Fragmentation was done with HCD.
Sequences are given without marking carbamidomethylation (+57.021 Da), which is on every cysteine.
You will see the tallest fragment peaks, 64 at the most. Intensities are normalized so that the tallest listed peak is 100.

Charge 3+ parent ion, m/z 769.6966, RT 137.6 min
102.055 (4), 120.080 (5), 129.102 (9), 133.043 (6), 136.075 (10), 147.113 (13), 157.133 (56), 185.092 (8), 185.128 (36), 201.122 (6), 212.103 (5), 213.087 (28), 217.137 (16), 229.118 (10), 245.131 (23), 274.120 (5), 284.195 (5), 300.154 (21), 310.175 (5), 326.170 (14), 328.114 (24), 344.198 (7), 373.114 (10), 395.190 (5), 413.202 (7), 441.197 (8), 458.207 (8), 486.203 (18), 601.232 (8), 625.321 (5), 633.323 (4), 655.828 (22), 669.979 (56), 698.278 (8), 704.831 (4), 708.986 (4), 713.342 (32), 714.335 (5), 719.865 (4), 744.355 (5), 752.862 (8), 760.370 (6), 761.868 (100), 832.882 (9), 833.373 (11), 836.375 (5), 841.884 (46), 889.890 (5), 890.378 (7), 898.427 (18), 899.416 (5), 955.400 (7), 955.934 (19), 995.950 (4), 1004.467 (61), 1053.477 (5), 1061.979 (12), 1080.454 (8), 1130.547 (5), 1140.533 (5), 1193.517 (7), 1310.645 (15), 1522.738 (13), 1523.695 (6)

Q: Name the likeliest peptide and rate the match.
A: ALDPDICPN[Deamidated]GICENLRGTYK (99%)

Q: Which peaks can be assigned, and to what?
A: 102.055 -> Imm-E, 129.102 -> y(1)-H2O, 133.043 -> Imm-C(cam), 136.075 -> Imm-Y, 147.113 -> y(1), 157.133 -> a(2), 185.092 -> int. DP-CO, 185.128 -> b(2), 201.122 -> int. LD-CO, 213.087 -> int. DP, 229.118 -> int. LD, 274.120 -> int. IC, 300.154 -> b(3), 310.175 -> y(2), 326.170 -> int. LDP, 328.114 -> int. DPD, 373.114 -> int. CPN[Deamidated], 441.197 -> int. LDPD, 486.203 -> int. PDIC, 625.321 -> b(6), 655.828 -> y(11)^2, 669.979 -> y(17)^3, 698.278 -> int. PDICPN[Deamidated], 704.831 -> y(12)-NH3^2, 713.342 -> y(12)^2, 752.862 -> y(13)-H2O^2, 761.868 -> y(13)^2, 832.882 -> y(14)-H2O^2, 833.373 -> y(14)-NH3^2, 841.884 -> y(14)^2, 898.427 -> y(15)^2, 955.934 -> y(16)^2, 995.950 -> y(17)-NH3^2, 1004.467 -> y(17)^2, 1061.979 -> y(18)^2, 1140.533 -> y(9), 1310.645 -> y(11), 1522.738 -> y(13)